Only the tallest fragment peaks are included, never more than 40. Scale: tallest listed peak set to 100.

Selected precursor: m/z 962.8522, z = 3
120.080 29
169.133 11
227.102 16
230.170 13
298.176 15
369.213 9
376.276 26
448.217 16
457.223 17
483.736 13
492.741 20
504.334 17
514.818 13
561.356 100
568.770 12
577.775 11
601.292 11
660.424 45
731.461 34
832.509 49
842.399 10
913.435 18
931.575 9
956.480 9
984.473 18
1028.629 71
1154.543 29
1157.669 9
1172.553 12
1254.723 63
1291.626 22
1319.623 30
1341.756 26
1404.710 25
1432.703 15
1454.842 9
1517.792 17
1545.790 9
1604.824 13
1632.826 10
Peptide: SLRDEGPSAASTFIISPEPVTAVGQK[+229.1629]
Assignment confidence: firm, 99%
Mods: a TMT 6/10/11-plex tag on K26; Formula: C124[13C]4H209N32[15N]O42; Theoretical neutral mass: 2885.5337 Da; Intensity explained: 97%; Bond coverage: 18 of 25; Protein match: Microtubule-associated protein (MAP4, A0ABI8AQJ9); Species: Felis catus
Peak assignments:
* 376.28 = y1
* 504.33 = y2
* 561.36 = y3
* 660.42 = y4
* 731.46 = y5
* 832.51 = y6
* 931.58 = y7
* 1028.63 = y8
* 514.82 = y8^2
* 1157.67 = y9
* 1254.72 = y10
* 1341.76 = y11
* 1454.84 = y12
* 601.29 = b5
* 842.40 = b8
* 913.44 = b9
* 457.22 = b9^2
* 984.47 = b10
* 492.74 = b10^2
* 1172.55 = b12
* 1319.62 = b13
* 1432.70 = b14
* 1545.79 = b15
* 1632.83 = b16
* 448.22 = b9-H2O^2
* 483.74 = b10-H2O^2
* 1154.54 = b12-H2O
* 577.78 = b12-H2O^2
* 956.48 = a10
* 1291.63 = a13
* 1404.71 = a14
* 1517.79 = a15
* 1604.82 = a16
* 227.10 = int(PE)
* 298.18 = int(ISP)
* 369.21 = int(PVTA)
* 120.08 = immonium F
* 230.17 = whole tag

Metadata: Origin (species): Felis catus. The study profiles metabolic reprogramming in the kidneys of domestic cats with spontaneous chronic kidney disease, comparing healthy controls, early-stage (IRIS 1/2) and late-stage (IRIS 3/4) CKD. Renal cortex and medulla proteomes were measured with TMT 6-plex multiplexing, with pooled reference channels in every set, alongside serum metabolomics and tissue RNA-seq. Sample details: material: kidney medulla. Proteins were cut into peptides with trypsin. MS used: Orbitrap Fusion Lumos.